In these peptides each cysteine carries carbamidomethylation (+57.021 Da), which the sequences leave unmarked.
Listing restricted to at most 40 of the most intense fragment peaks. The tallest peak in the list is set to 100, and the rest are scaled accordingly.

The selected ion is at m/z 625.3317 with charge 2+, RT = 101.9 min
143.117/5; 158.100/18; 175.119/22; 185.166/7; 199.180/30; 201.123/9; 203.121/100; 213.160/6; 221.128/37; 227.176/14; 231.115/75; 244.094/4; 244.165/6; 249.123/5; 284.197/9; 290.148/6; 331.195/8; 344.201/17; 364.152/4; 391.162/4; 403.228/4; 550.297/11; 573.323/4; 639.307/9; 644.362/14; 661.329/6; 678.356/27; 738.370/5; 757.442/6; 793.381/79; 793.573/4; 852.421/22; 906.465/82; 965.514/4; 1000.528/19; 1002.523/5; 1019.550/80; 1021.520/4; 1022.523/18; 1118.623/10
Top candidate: MVIIDQFIDR
Est. probability: 0.99
Mods: none | Calculated monoisotopic mass: 1248.6536 Da | Mass error: -3.8 ppm | Backbone bonds with an ion: 9 of 9 | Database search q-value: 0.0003 | Neutral mass: 1248.649 Da | Order not fixed by the main ion series: none
Fragment assignments: y1 at 175.12 | y2 at 290.15 | y3 at 403.23 | y4 at 550.30 | y5 at 678.36 | y6 at 793.38 | y7 at 906.47 | y8 at 1019.55 | y9 at 1118.62 | b2 at 231.12 | b3 at 344.20 | y5-NH3 at 661.33 | y8-NH3 at 1002.52 | a2 at 203.12 | internal-VI-CO at 185.17 | internal-II-CO at 199.18 | internal-VI at 213.16 | internal-II at 227.18 | internal-DQ at 244.09 | internal-DQF at 391.16

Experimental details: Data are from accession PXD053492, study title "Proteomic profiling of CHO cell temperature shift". The sample was sourced from Cricetulus griseus. Recorded for this sample: strain: CHO-K1 (monoclonal antibody producing); material: cells; medium: SFM-II; treatment: temperature shift to 31 °C. The proteins had been digested by trypsin. The instrument in this experiment was Orbitrap Eclipse; ions were fragmented by HCD.